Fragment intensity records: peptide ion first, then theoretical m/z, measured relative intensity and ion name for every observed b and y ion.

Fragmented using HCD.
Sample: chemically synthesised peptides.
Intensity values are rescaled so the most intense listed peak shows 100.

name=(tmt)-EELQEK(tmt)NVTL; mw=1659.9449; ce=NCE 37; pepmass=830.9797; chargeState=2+
233.150 (rel. int. 5) y2
359.213 (rel. int. 30) b1
488.255 (rel. int. 45) b2
601.339 (rel. int. 25) b3
608.353 (rel. int. 27) b6++
651.877 (rel. int. 11) y9++
665.374 (rel. int. 100) b7++
714.909 (rel. int. 57) b8++
729.398 (rel. int. 25) b4
765.432 (rel. int. 30) b9++
803.519 (rel. int. 18) y5
858.441 (rel. int. 23) b5
932.561 (rel. int. 9) y6
1060.620 (rel. int. 11) y7
1302.747 (rel. int. 7) y9
//

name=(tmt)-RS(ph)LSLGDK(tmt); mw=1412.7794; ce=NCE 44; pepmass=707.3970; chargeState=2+
376.276 (rel. int. 100) y1
386.271 (rel. int. 45) b1
491.303 (rel. int. 7) y2
548.324 (rel. int. 20) y3
661.408 (rel. int. 10) y4
748.440 (rel. int. 10) y5
861.524 (rel. int. 9) y6
//

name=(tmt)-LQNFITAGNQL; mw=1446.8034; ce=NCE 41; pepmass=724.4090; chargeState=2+
132.102 (rel. int. 5) y1
260.160 (rel. int. 4) y2
343.254 (rel. int. 27) b1
471.313 (rel. int. 34) b2
585.356 (rel. int. 100) b3
732.424 (rel. int. 87) b4
845.508 (rel. int. 29) b5
946.556 (rel. int. 12) b6
1017.593 (rel. int. 5) b7
1074.615 (rel. int. 3) b8
1188.657 (rel. int. 1) b9
//

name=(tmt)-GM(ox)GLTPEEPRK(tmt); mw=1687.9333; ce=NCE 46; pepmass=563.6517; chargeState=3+
266.692 (rel. int. 3) y2++
287.192 (rel. int. 14) b1
315.218 (rel. int. 100) y3++
376.276 (rel. int. 42) y1
379.740 (rel. int. 10) y4++
434.227 (rel. int. 2) b2
491.249 (rel. int. 9) b3
492.787 (rel. int. 35) y6++
543.311 (rel. int. 6) y7++
599.853 (rel. int. 2) y8++
604.333 (rel. int. 5) b4
628.364 (rel. int. 17) y9++
629.430 (rel. int. 15) y3
705.380 (rel. int. 3) b5
758.472 (rel. int. 2) y4
887.515 (rel. int. 2) y5
984.568 (rel. int. 18) y6
1085.615 (rel. int. 4) y7
1255.721 (rel. int. 1) y9
//

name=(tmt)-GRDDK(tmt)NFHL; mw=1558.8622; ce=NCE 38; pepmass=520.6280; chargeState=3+
132.102 (rel. int. 14) y1
222.150 (rel. int. 8) b2++
269.161 (rel. int. 100) y2
279.664 (rel. int. 53) b3++
337.177 (rel. int. 94) b4++
416.229 (rel. int. 18) y3
443.293 (rel. int. 8) b2
501.782 (rel. int. 10) y6++
515.806 (rel. int. 12) b5++
558.320 (rel. int. 22) b3
572.827 (rel. int. 35) b6++
673.347 (rel. int. 29) b4
714.891 (rel. int. 14) b8++
887.530 (rel. int. 27) y5
//

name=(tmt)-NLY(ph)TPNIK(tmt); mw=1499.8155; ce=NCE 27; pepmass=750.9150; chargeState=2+
344.213 (rel. int. 60) b1
376.276 (rel. int. 100) y1
457.297 (rel. int. 40) b2
489.360 (rel. int. 36) y2
700.327 (rel. int. 25) b3
700.456 (rel. int. 67) y4
801.375 (rel. int. 39) b4
801.503 (rel. int. 19) y5
1012.470 (rel. int. 22) b6
1044.533 (rel. int. 31) y6
1125.554 (rel. int. 52) b7
1157.617 (rel. int. 35) y7
//

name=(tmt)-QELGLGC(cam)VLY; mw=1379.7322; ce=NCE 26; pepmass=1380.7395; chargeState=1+
358.229 (rel. int. 8) b1
487.271 (rel. int. 15) b2
600.355 (rel. int. 29) b3
657.377 (rel. int. 18) b4
770.461 (rel. int. 42) b5
781.391 (rel. int. 2) y7
827.482 (rel. int. 18) b6
894.475 (rel. int. 3) y8
987.513 (rel. int. 40) b7
1023.518 (rel. int. 3) y9
1086.582 (rel. int. 73) b8
1199.666 (rel. int. 100) b9
//

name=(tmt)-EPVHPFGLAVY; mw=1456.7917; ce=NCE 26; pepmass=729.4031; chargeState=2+
281.150 (rel. int. 1) y2
359.213 (rel. int. 3) b1
395.226 (rel. int. 1) b5++
468.761 (rel. int. 6) b6++
497.271 (rel. int. 14) b7++
553.813 (rel. int. 36) b8++
555.334 (rel. int. 4) b3
589.332 (rel. int. 100) b9++
638.866 (rel. int. 69) b10++
692.393 (rel. int. 28) b4
766.413 (rel. int. 10) y7
936.514 (rel. int. 2) b6
1099.594 (rel. int. 1) y10
//

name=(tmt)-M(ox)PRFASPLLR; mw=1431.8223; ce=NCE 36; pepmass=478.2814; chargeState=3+
175.119 (rel. int. 100) y1
249.674 (rel. int. 18) y4++
288.203 (rel. int. 7) y2
293.190 (rel. int. 4) y5++
315.683 (rel. int. 5) b3++
377.206 (rel. int. 14) b1
401.287 (rel. int. 8) y3
424.736 (rel. int. 2) b5++
468.252 (rel. int. 21) b6++
480.293 (rel. int. 1) y8++
498.340 (rel. int. 49) y4
516.779 (rel. int. 3) b7++
528.819 (rel. int. 48) y9++
573.321 (rel. int. 14) b8++
585.372 (rel. int. 33) y5
629.863 (rel. int. 3) b9++
630.359 (rel. int. 3) b3
656.409 (rel. int. 27) y6
803.477 (rel. int. 29) y7
1145.634 (rel. int. 1) b8
//